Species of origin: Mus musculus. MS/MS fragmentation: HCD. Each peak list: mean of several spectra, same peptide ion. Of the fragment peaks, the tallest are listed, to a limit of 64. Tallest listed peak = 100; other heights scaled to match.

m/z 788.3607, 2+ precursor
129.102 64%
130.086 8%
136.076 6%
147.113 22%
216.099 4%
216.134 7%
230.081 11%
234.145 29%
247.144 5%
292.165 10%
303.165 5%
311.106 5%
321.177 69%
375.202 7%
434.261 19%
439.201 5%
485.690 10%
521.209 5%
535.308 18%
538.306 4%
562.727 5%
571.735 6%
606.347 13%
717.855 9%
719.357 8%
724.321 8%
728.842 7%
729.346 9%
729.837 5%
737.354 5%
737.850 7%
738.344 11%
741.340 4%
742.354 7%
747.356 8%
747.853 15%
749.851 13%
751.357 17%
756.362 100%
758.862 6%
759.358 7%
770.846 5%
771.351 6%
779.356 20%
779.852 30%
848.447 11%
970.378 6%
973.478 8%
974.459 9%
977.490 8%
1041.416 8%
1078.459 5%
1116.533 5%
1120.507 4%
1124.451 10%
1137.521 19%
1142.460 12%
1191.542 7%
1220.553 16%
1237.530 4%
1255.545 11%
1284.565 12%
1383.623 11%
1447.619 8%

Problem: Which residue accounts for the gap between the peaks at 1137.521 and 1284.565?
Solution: That is a gap of 147.044, so it matches methionine (M) with oxidation (residue mass 147.035).

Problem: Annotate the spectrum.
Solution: 147.113 y1+; 234.145 y2+; 321.177 y3+; 434.261 y4+; 535.308 y5+; 606.347 y6+; 848.447 y8+; 977.490 y9+; 1137.521 y10+; 1284.565 y11+; 1447.619 y12+; 292.165 b2+; 439.201 b3+; 970.378 b7+; 485.690 b7++; 1041.416 b8+; 521.209 b8++; 1142.460 b9+; 571.735 b9++; 1255.545 b10+; 129.102 y1-H2O+; 130.086 y1-NH3+; 216.134 y2-H2O+; 303.165 y3-H2O+; 1220.553 y11-CH4SO+; 1383.623 y12-CH4SO+; 375.202 b3-CH4SO+; 1078.459 b9-CH4SO+; 1124.451 b9-H2O+; 562.727 b9-H2O++; 1191.542 b10-CH4SO+; 1237.530 b10-H2O+; 756.362 precursor-CH4SO++; 779.356 precursor-H2O++; 779.852 precursor-NH3++; 311.106 internal-YM[Oxidation]; 136.076 Imm-Y

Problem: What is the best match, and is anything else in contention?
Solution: KYM[Oxidation]C[Carbamidomethyl]ENQATISSK - near certain, 99%

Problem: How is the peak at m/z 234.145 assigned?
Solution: At m/z 234.145 the ion is y2+, which denotes the last 2 residues (SK), charge 1+.